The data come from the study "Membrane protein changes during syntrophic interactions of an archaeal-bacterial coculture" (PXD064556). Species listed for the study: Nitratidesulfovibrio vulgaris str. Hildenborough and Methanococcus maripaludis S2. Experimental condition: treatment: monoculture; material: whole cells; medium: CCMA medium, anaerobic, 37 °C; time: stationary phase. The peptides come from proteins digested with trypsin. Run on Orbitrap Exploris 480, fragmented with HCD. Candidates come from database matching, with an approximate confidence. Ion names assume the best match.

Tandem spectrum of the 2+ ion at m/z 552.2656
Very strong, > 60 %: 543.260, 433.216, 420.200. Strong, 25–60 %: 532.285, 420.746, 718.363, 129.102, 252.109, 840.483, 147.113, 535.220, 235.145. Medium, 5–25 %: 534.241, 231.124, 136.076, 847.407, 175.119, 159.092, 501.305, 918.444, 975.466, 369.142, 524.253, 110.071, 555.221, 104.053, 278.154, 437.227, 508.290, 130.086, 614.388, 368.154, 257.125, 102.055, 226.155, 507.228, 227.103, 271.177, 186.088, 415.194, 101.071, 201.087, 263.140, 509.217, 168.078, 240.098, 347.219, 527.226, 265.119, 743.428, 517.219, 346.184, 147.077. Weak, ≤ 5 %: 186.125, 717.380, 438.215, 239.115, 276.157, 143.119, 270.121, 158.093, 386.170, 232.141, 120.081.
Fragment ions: y1 +R 175.119 | y2 +G 232.141 | y3 +N 346.184 | y4 +S 433.216 | y5 +V 532.285 | y6 +W 718.363 | y7 +E 847.407 | y8 +A 918.444 | y9 +G 975.466 | b2 +QG 186.088 | b3 +A 257.125 | b4 +E 386.170 | b2-H2O 168.078 | b3-H2O 239.115 | b3-NH3 240.098 | b4-H2O 368.154 | b4-NH3 369.142 | b5-NH3 555.221 | a1 101.071 | a2 158.093 | parent-H2O 2+ 543.260 | AE internal 201.087 | imm(E) 102.055 | imm(W) 159.092
Top candidate: QGAEWVSNGR
Assignment confidence: 99%
PTMs: none
Formula: C46H70N16O16
Bonds covered: 9 of 9
Protein: histidine kinase (MMP1303, Q6LXP6)
Taxon: Methanococcus maripaludis
Looks chimeric with: YVPELPKKE, 2+, precursor 551.81. Ions: b2 263.140 | y2 276.157 | y4 501.305 | y5 614.388 | y6 743.428 | y7 840.483